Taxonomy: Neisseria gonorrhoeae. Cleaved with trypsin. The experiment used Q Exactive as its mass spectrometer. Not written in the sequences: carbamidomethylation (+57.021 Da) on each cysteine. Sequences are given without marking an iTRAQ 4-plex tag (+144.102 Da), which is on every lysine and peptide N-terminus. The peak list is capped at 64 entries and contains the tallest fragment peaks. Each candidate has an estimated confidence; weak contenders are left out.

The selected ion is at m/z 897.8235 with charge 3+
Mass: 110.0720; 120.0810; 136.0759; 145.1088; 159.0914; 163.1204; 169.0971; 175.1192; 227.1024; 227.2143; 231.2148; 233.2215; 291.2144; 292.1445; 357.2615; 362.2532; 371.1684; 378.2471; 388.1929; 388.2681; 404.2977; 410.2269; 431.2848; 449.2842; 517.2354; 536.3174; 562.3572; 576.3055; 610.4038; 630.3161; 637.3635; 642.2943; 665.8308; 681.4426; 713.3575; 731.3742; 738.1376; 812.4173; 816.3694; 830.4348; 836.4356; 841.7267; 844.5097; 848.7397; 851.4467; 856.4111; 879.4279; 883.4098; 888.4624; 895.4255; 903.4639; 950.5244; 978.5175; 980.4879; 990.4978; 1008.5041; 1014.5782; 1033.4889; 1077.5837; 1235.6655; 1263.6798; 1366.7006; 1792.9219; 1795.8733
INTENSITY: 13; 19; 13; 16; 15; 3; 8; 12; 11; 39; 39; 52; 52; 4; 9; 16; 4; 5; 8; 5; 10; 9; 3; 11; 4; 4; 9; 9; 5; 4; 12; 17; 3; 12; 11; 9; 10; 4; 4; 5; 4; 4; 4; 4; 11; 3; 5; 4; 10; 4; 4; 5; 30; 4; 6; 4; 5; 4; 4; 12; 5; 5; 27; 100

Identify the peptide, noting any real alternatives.
VIPGVAYTSPEVAWVGETELSAK [firm, 99%]

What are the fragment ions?
imm. Y (136.0759); intact tag (145.1088); imm. W (159.0914); y1 (291.2144); b2 (357.2615); y2 (362.2532); y3 (449.2842); y4 (562.3572); b5 (610.4038); b6 (681.4426); y14(2+) (830.4348); b7 (844.5097); y8 (978.5175); b9-H2O (1014.5782); y9 (1077.5837); y10 (1263.6798)

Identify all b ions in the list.
b2, b5, b6 and b7.

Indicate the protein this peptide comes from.
Dihydrolipoyl dehydrogenase (lpdA, A0AB74EBJ2), residues 468 to 490; it is shared, with other genes numbering 2.